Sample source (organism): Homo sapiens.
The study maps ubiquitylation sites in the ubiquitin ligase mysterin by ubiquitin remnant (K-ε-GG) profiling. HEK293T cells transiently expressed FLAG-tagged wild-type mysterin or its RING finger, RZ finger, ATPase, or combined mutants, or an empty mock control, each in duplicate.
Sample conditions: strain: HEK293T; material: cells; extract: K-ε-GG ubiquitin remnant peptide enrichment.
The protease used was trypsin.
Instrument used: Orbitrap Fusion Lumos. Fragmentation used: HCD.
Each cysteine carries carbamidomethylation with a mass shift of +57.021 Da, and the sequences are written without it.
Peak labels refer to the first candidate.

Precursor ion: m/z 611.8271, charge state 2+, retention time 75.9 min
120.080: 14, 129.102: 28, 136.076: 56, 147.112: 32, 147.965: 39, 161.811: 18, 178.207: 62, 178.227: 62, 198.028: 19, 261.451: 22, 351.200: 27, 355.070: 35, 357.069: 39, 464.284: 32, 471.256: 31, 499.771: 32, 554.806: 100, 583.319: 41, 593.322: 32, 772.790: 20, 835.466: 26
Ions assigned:
| m/z | ion |
|---|---|
| 120.080 | imm(F) |
| 129.102 | y1-H2O |
| 136.076 | imm(Y) |
| 147.112 | y1 |
| 351.200 | y3 |
| 464.284 | y4 |
| 499.771 | y7^2+ |
| 593.322 | y5 |
| 835.466 | y6 |
Leading candidate: [Gln->pyro-Glu]-QLYK[GG]ELGFK (very high)
PTMs: cyclisation to pyroglutamate on the N-terminus and a diglycine remnant of ubiquitin on K4
Elemental formula: C58H87N13O16
Precursor error: +0.2 ppm
Matched intensity: 36%
Bonds covered: 6 of 8
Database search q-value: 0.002
Species: Homo sapiens
Order not shown by the fragments: Q1-L2, G7-F8